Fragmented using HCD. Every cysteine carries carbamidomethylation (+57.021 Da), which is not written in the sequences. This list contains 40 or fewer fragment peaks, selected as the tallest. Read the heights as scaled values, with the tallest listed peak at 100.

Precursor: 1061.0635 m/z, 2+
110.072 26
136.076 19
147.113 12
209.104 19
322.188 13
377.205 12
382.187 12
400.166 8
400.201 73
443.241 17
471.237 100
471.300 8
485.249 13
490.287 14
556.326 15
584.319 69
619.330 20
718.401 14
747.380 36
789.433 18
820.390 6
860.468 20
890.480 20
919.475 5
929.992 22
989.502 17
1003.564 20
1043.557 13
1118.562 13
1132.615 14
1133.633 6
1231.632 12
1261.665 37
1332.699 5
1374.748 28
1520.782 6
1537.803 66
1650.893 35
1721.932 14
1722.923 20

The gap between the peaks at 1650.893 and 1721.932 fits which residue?
Taking the difference yields 71.039, in agreement with alanine (A), residue mass 71.037.

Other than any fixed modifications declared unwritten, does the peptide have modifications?
No modifications to list.

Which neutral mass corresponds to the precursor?
Using (m/z − 1.00728) × 2, the mass is 2120.112 Da.

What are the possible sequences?
VYHAIYLEELTAVELTEK [very strong]

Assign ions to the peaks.
Imm-H (110.07) | Imm-Y (136.08) | y1 (147.11) | int HA (209.10) | int HAI (322.19) | y3 (377.21) | b3-H2O (382.19) | b3 (400.20) | a4 (443.24) | b4 (471.24) | int YHAI (485.25) | y4 (490.29) | a5 (556.33) | b5 (584.32) | y5 (619.33) | y6 (718.40) | b6 (747.38) | y7 (789.43) | b7 (860.47) | y8 (890.48) | y16^2 (929.99) | b8 (989.50) | y9 (1003.56) | b9 (1118.56) | y10 (1132.62) | b10 (1231.63) | y11 (1261.67) | b11 (1332.70) | y12 (1374.75) | y13-NH3 (1520.78) | y13 (1537.80) | y14 (1650.89) | y15 (1721.93) | y15+i (1722.92)

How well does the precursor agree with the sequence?
Since the calculated m/z is 1061.0593, the error works out to +3.9 ppm.

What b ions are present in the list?
b3, b4, b5, b6, b7, b8, b9, b10 and b11.